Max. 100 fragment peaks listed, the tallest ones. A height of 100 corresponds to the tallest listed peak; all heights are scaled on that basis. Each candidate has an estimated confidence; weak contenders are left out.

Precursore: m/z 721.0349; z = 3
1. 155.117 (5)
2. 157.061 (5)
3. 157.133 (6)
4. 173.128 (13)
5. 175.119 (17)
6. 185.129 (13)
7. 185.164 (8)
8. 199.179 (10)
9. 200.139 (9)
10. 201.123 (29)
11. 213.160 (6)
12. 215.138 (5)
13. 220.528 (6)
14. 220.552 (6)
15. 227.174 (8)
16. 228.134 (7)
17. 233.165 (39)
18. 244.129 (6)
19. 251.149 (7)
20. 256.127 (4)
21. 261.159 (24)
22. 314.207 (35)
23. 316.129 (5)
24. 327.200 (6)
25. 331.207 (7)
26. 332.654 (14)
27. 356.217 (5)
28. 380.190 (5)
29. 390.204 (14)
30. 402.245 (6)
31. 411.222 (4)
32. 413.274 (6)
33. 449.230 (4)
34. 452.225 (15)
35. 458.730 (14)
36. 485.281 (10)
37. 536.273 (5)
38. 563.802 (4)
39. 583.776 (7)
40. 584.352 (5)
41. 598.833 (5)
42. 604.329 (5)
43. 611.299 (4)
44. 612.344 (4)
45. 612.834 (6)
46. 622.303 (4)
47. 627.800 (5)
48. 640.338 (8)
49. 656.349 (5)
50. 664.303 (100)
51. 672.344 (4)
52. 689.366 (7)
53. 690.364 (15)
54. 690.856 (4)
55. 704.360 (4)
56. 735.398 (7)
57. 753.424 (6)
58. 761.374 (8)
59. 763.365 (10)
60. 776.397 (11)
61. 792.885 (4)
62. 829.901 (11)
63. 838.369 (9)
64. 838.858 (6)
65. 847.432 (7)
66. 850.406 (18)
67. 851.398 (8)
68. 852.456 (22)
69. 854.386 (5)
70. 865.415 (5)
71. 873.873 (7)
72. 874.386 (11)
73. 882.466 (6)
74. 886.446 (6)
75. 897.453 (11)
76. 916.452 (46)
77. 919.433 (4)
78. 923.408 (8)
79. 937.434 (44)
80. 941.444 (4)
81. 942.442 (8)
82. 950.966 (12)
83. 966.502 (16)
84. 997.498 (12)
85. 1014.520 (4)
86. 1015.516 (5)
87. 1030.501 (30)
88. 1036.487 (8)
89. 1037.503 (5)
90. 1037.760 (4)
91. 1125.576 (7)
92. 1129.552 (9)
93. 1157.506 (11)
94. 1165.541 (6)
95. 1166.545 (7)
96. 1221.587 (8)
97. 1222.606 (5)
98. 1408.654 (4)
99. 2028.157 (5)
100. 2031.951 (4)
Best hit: FLELHLEDKVSSVPDNYR (prob. 99%)
Elemental formula: C97H149N25O31; Calculated mass: 2160.0851 Da; Error: -1.0 ppm; Matched intensity: 44%; Cleavages seen: 14 of 17; Protein: Diphthine--ammonia ligase (DPH6, Q7L8W6); Protein positions: 242-259; Taxon: Homo sapiens
Fragment ions:
175.119: y1
233.165: a2
244.129: DK internal
251.149: LH internal
261.159: b2
332.654: y5++
356.217: LEL internal
380.190: ELH internal
390.204: b3
452.225: y3
485.281: b4-H2O
604.329: b10-NH3++
612.344: a5
612.834: b10++
640.338: b5
656.349: b11++
664.303: y5
690.856: b12-H2O++
753.424: b6
761.374: y13++
763.365: y6
829.901: y14++
850.406: y7
882.466: b7
886.446: y15++
919.433: y8-H2O
937.434: y8
942.442: y16-NH3++
950.966: y16++
997.498: b8
1036.487: y9
1125.576: b9
1408.654: y12

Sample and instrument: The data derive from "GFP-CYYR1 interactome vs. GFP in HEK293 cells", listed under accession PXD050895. The material is from Homo sapiens. Conditions of this sample: strain: HEK293; material: cell lysate; extract: GFP-Trap affinity pull-down. Cleaved with trypsin. MS instrument: Q Exactive HF-X | fragmentation: HCD.